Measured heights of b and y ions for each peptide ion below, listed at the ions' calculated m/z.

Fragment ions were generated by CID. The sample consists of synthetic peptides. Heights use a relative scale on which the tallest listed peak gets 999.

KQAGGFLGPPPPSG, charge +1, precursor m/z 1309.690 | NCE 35
* 454.230 -> 270 "y5";
* 551.282 -> 999 "y6";
* 589.309 -> 30 "b6";
* 608.304 -> 210 "y7";
* 702.393 -> 290 "b7";
* 721.388 -> 70 "y8";
* 759.415 -> 290 "b8";
* 856.468 -> 420 "b9";
* 868.456 -> 50 "y9";
* 925.478 -> 60 "y10";
* 953.520 -> 280 "b10";
* 982.499 -> 80 "y11";
* 1050.573 -> 160 "b11";
* 1053.536 -> 160 "y12";
* 1147.626 -> 50 "b12";
* 1181.595 -> 120 "y13";
* 1234.658 -> 360 "b13"

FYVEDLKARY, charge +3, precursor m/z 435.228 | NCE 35
* 311.139 -> 110 "b2";
* 325.703 -> 330 "y5(2+)";
* 383.216 -> 20 "y6(2+)";
* 409.219 -> 40 "y3";
* 410.207 -> 20 "b3";
* 447.738 -> 70 "y7(2+)";
* 497.272 -> 999 "y8(2+)";
* 537.314 -> 10 "y4";
* 539.250 -> 30 "b4";
* 578.803 -> 310 "y9(2+)";
* 654.277 -> 50 "b5"

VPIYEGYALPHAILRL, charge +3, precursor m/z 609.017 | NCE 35
* 197.128 -> 55 "b2";
* 288.203 -> 19 "y2";
* 293.208 -> 19 "y5(2+)";
* 310.213 -> 55 "b3";
* 361.737 -> 92 "y6(2+)";
* 401.287 -> 130 "y3";
* 410.264 -> 444 "y7(2+)";
* 473.276 -> 55 "b4";
* 502.324 -> 37 "y9(2+)";
* 514.371 -> 111 "y4";
* 583.856 -> 74 "y10(2+)";
* 585.408 -> 222 "y5";
* 612.367 -> 166 "y11(2+)";
* 620.822 -> 55 "b11(2+)";
* 656.340 -> 74 "b12(2+)";
* 676.888 -> 351 "y12(2+)";
* 722.467 -> 74 "y6";
* 758.420 -> 943 "y13(2+)";
* 769.424 -> 19 "b14(2+)";
* 814.962 -> 999 "y14(2+)";
* 819.520 -> 537 "y7";
* 822.403 -> 37 "b7";
* 863.488 -> 296 "y15(2+)";
* 893.440 -> 111 "b8";
* 932.604 -> 74 "y8";
* 1003.641 -> 55 "y9";
* 1006.524 -> 92 "b9"

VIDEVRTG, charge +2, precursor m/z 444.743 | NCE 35
* 177.087 -> 20 "y2";
* 213.160 -> 270 "b2";
* 328.187 -> 60 "b3";
* 333.188 -> 70 "y3";
* 356.703 -> 10 "b6(2+)";
* 395.209 -> 20 "y7(2+)";
* 407.227 -> 40 "b7(2+)";
* 432.257 -> 100 "y4";
* 457.229 -> 40 "b4";
* 556.298 -> 40 "b5";
* 561.299 -> 80 "y5";
* 676.326 -> 999 "y6";
* 712.399 -> 60 "b6";
* 789.410 -> 30 "y7"

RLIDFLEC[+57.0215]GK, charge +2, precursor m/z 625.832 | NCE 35
* 204.134 -> 80 "y2";
* 270.192 -> 20 "b2";
* 303.649 -> 20 "y5(2+)";
* 364.165 -> 420 "y3";
* 379.732 -> 20 "b6(2+)";
* 383.277 -> 70 "b3";
* 444.253 -> 10 "b7(2+)";
* 493.208 -> 150 "y4";
* 498.303 -> 999 "b4";
* 524.268 -> 20 "b8(2+)";
* 547.781 -> 210 "y9(2+)";
* 552.779 -> 20 "b9(2+)";
* 606.292 -> 70 "y5";
* 645.372 -> 140 "b5";
* 753.360 -> 719 "y6";
* 758.456 -> 310 "b6";
* 868.387 -> 70 "y7";
* 887.499 -> 649 "b7";
* 981.471 -> 30 "y8";
* 1047.529 -> 180 "b8";
* 1094.555 -> 40 "y9";
* 1104.551 -> 140 "b9"

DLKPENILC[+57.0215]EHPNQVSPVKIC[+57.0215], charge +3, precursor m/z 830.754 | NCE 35
* 292.133 -> 20 "y2";
* 420.228 -> 30 "y3";
* 462.263 -> 10 "b8(2+)";
* 571.305 -> 30 "y10(2+)";
* 616.349 -> 30 "y5";
* 639.835 -> 10 "y11(2+)";
* 675.330 -> 10 "b11(2+)";
* 703.381 -> 40 "y6";
* 704.356 -> 20 "y12(2+)";
* 723.856 -> 10 "b12(2+)";
* 780.877 -> 20 "b13(2+)";
* 784.371 -> 20 "y13(2+)";
* 802.449 -> 20 "y7";
* 810.436 -> 20 "b7";
* 840.913 -> 30 "y14(2+)";
* 844.907 -> 10 "b14(2+)";
* 894.441 -> 20 "b15(2+)";
* 897.456 -> 20 "y15(2+)";
* 923.520 -> 20 "b8";
* 930.508 -> 10 "y8";
* 937.957 -> 50 "b16(2+)";
* 954.477 -> 40 "y16(2+)";
* 986.483 -> 20 "b17(2+)";
* 1018.998 -> 10 "y17(2+)";
* 1036.017 -> 150 "b18(2+)";
* 1044.551 -> 20 "y9";
* 1067.525 -> 999 "y18(2+)";
* 1100.065 -> 110 "b19(2+)";
* 1131.572 -> 20 "y19(2+)";
* 1141.603 -> 60 "y10";
* 1156.607 -> 20 "b20(2+)";
* 1349.652 -> 20 "b11"

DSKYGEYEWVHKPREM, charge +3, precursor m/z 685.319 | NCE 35
* 247.616 -> 10 "b4(2+)";
* 266.631 -> 20 "y4(2+)";
* 331.161 -> 20 "b3";
* 399.208 -> 70 "y6(2+)";
* 448.742 -> 10 "y7(2+)";
* 486.701 -> 10 "b8(2+)";
* 494.225 -> 70 "b4";
* 532.255 -> 290 "y4";
* 541.782 -> 120 "y8(2+)";
* 551.246 -> 30 "b5";
* 579.741 -> 30 "b9(2+)";
* 606.303 -> 70 "y9(2+)";
* 629.275 -> 70 "b10(2+)";
* 660.350 -> 160 "y5";
* 687.835 -> 20 "y10(2+)";
* 697.804 -> 10 "b11(2+)";
* 752.356 -> 60 "y11(2+)";
* 761.852 -> 50 "b12(2+)";
* 780.867 -> 599 "y12(2+)";
* 797.409 -> 190 "y6";
* 810.378 -> 20 "b13(2+)";
* 843.352 -> 20 "b7";
* 862.398 -> 999 "y13(2+)";
* 888.429 -> 20 "b14(2+)";
* 896.477 -> 50 "y7";
* 926.446 -> 50 "y14(2+)";
* 952.950 -> 30 "b15(2+)";
* 972.395 -> 50 "b8";
* 1082.556 -> 20 "y8";
* 1257.542 -> 20 "b10"

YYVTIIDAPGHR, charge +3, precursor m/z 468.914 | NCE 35
* 175.119 -> 40 "y1";
* 233.630 -> 90 "y4(2+)";
* 269.148 -> 100 "y5(2+)";
* 312.178 -> 20 "y2";
* 327.134 -> 350 "b2";
* 369.199 -> 50 "y3";
* 383.204 -> 80 "y7(2+)";
* 426.202 -> 80 "b3";
* 439.746 -> 130 "y8(2+)";
* 490.270 -> 400 "y9(2+)";
* 527.250 -> 20 "b4";
* 537.289 -> 50 "y5";
* 539.804 -> 999 "y10(2+)";
* 615.811 -> 40 "b11(2+)";
* 621.336 -> 200 "y11(2+)";
* 640.334 -> 30 "b5";
* 652.316 -> 90 "y6";
* 753.418 -> 20 "b6";
* 765.400 -> 60 "y7";
* 868.445 -> 40 "b7"

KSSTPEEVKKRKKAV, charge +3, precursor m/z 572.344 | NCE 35
* 429.306 -> 10 "y7(2+)";
* 478.840 -> 120 "y8(2+)";
* 493.761 -> 30 "b9(2+)";
* 543.361 -> 60 "y9(2+)";
* 557.809 -> 20 "b10(2+)";
* 630.309 -> 10 "b6";
* 656.409 -> 70 "y11(2+)";
* 699.907 -> 50 "b12(2+)";
* 706.933 -> 40 "y12(2+)";
* 729.509 -> 20 "y6";
* 750.449 -> 240 "y13(2+)";
* 759.352 -> 20 "b7";
* 763.954 -> 20 "b13(2+)";
* 793.965 -> 999 "y14(2+)";
* 799.473 -> 100 "b14(2+)"

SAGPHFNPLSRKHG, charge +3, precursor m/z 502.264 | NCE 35
* 159.076 -> 23 "b2";
* 213.098 -> 207 "y2";
* 216.098 -> 23 "b3";
* 356.164 -> 23 "b7(2+)";
* 397.735 -> 57 "y7(2+)";
* 404.690 -> 92 "b8(2+)";
* 450.210 -> 999 "b5";
* 454.757 -> 46 "y8(2+)";
* 461.233 -> 34 "b9(2+)";
* 528.291 -> 138 "y9(2+)";
* 582.799 -> 46 "b11(2+)";
* 584.326 -> 310 "y5";
* 597.278 -> 161 "b6";
* 645.347 -> 195 "y11(2+)";
* 646.847 -> 597 "b12(2+)";
* 673.857 -> 276 "y12(2+)";
* 697.410 -> 23 "y6";
* 709.376 -> 34 "y13(2+)";
* 711.321 -> 161 "b7";
* 715.376 -> 23 "b13(2+)";
* 794.463 -> 23 "y7";
* 908.506 -> 11 "y8"